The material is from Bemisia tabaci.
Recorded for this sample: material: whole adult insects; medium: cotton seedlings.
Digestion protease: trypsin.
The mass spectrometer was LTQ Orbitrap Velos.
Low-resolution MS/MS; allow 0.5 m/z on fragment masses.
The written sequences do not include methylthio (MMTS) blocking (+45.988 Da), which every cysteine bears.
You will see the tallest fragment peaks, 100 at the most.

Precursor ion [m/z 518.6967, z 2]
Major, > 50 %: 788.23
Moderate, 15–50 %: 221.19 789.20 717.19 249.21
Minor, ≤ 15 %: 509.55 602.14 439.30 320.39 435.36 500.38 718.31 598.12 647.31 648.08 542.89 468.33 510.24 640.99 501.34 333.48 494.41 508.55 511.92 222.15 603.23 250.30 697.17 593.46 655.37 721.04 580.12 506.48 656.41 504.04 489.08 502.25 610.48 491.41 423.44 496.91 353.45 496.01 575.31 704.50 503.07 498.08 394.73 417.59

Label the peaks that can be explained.
221.19 (a2) | 249.21 (b2) | 320.39 (b3) | 435.36 (b4) | 439.30 (y3) | 468.33 (y7(2+)) | 509.55 (p-H2O(2+)) | 598.12 (b5) | 602.14 (y4) | 603.23 (y4 iso1) | 717.19 (y5) | 718.31 (y5 iso1) | 788.23 (y6) | 789.20 (y6 iso1)

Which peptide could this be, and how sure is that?
TFADYCDR 99%

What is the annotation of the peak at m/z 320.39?
m/z 320.39 corresponds to b3, i.e. the first 3 residues (TFA), charge 1+.

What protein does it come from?
NADH dehydrogenase [ubiquinone] 1 beta subcomplex subunit 6 (BEMITA_LOCUS10180, A0A9P0AFB3), residues 156 to 163.

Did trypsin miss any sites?
No site was missed.

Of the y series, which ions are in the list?
y3, y4, y5, y6 and y7.